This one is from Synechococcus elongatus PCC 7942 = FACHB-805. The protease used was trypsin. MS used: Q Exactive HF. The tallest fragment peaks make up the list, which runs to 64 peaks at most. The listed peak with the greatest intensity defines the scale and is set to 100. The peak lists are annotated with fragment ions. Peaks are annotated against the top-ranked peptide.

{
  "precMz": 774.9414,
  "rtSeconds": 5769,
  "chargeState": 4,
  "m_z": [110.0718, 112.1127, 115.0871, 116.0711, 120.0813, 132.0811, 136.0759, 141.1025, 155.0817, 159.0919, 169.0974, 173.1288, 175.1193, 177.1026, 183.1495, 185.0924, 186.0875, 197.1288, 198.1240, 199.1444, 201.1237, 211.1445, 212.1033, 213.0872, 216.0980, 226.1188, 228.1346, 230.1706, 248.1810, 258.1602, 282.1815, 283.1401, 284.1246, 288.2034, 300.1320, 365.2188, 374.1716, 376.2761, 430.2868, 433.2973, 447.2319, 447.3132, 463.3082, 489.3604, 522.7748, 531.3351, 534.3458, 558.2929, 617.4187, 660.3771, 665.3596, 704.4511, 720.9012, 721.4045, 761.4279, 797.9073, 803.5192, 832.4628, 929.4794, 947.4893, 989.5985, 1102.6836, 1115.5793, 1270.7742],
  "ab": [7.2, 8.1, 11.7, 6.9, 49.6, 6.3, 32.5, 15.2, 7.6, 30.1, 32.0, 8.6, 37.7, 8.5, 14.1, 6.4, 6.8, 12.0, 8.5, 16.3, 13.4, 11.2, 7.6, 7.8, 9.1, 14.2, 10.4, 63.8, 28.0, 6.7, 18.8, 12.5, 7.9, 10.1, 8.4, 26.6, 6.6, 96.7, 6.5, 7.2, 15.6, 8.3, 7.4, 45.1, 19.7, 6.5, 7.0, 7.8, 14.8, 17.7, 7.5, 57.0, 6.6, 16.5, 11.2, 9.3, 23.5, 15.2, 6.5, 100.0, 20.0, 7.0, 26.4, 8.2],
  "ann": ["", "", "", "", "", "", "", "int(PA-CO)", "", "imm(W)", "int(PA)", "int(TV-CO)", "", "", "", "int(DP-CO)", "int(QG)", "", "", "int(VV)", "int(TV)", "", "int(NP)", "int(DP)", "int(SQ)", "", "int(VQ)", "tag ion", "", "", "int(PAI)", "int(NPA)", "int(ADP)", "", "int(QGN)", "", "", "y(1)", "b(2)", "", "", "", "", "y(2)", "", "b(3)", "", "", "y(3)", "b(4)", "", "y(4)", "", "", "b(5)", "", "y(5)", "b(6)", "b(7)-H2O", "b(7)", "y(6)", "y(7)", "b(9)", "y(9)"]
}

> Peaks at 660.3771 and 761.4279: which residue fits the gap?
The gap comes to 101.0508. The residue that fits is threonine (T), residue mass 101.0477.

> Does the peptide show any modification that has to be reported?
Yes, the peptide is modified: a TMT 6/10/11-plex tag on the N-terminus and a TMT 6/10/11-plex tag on K25.

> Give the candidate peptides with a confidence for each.
[TMT6plex]-SLTETADPAITVVQGNPALWVSQLK[TMT6plex]
P(correct): 99%